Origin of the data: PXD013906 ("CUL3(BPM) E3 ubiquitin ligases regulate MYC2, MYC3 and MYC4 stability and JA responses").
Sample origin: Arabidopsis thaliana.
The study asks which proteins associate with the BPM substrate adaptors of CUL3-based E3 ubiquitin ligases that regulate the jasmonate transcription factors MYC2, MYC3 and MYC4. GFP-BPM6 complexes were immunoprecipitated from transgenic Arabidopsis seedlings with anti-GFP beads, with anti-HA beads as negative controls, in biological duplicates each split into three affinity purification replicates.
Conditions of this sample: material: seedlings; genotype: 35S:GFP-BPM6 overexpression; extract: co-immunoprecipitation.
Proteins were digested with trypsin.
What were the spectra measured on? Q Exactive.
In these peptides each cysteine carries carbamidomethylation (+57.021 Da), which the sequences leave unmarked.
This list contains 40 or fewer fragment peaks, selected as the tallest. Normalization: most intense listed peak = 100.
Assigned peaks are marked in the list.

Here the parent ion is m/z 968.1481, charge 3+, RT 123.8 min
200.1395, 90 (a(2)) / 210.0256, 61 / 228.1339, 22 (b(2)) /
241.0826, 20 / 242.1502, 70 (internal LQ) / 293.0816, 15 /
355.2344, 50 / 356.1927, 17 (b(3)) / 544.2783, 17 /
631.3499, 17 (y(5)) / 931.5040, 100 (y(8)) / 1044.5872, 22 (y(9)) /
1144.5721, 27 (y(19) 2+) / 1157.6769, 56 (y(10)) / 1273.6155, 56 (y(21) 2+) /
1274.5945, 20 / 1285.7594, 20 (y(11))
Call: NLQEEEEEEEEEVKLINSVINQTR at M+1
Reliability: 90%
Close rivals: nothing close
Elemental formula: C120H197N33O50 | Monoisotopic mass: 2900.3887 Da | Bond coverage: 8 of 23 | Measured neutral mass: 2901.422 Da (M+1 peak) | Order not fixed by the main ion series: N1-L2, E6-V13, N17-V19, I20-R24